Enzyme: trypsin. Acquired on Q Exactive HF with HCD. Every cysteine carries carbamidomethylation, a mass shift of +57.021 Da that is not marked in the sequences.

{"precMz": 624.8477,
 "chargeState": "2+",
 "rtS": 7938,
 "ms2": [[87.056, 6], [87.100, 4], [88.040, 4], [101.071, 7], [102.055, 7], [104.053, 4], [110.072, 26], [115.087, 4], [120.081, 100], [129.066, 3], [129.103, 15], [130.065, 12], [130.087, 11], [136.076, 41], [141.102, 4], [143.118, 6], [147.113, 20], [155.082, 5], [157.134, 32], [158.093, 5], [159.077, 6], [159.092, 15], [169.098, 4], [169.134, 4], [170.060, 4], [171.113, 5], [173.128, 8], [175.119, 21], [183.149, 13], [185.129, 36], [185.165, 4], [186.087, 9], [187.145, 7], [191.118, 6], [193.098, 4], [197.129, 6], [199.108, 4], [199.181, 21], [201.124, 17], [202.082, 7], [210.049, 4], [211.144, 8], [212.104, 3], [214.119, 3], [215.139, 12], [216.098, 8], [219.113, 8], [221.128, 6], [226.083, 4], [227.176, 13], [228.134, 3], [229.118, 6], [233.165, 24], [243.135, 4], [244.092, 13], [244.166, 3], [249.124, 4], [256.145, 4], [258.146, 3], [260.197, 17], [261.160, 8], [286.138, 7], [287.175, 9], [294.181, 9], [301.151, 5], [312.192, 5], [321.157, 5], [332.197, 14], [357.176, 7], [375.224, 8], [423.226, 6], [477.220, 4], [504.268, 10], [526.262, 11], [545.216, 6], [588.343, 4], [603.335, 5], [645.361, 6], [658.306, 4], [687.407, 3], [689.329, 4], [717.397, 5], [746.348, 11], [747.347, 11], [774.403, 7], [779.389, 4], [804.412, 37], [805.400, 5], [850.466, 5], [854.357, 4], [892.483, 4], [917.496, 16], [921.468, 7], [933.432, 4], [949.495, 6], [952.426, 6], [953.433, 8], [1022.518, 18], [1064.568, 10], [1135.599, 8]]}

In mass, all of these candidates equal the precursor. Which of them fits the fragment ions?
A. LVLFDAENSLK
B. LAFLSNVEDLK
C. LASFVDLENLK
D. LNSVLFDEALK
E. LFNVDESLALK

B. How many b and y ions match? 4 for A, 11 for B, 5 for C, 4 for D and 4 for E.

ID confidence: 99%
Ions assigned:
y(1)+	147.11
y(2)+	260.20
y(3)+	375.22
y(4)+	504.27
y(5)+	603.34
y(7)+	804.41
y(8)+	917.50
y(9)+	1064.57
y(10)+	1135.60
b(2)+	185.13
b(3)+	332.20
y(1)-H2O+	129.10
y(1)-NH3+	130.09
a(2)+	157.13
int SNV	301.15
immonium N	87.06
immonium D	88.04
immonium E	102.06
immonium F	120.08